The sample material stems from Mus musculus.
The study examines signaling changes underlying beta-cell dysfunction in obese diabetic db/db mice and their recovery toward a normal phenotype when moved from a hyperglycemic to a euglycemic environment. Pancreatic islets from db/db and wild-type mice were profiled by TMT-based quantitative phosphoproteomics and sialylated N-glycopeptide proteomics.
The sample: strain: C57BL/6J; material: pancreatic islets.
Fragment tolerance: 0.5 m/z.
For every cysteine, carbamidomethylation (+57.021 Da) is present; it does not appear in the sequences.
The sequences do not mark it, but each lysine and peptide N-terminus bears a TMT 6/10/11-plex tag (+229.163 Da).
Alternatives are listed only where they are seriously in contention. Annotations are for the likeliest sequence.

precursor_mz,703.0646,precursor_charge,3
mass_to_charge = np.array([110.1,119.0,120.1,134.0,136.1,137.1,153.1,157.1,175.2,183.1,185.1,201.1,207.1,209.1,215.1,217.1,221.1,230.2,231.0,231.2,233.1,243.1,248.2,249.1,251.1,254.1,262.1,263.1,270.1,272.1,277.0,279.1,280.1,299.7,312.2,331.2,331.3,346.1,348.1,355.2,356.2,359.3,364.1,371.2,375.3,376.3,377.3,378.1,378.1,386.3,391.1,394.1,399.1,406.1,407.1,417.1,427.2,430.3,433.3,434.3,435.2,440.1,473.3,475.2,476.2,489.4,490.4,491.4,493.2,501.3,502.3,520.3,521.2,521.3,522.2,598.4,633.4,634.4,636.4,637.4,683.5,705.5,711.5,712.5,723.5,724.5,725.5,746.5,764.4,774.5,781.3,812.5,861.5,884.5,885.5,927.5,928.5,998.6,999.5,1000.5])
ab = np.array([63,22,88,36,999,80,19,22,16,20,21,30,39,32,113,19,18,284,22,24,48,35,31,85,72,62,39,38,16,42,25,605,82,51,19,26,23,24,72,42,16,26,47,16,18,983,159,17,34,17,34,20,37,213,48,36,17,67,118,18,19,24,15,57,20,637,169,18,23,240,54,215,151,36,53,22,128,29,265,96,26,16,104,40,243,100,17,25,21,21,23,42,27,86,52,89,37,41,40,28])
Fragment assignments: [(120.1, "imm F"), (376.3, "y1"), (998.6, "y6")]
Proposed peptide: M[Oxidation]LFDKIGS[Phospho]VWK
Conf.: weak, 60%
Precursor neutral mass: 2106.172 Da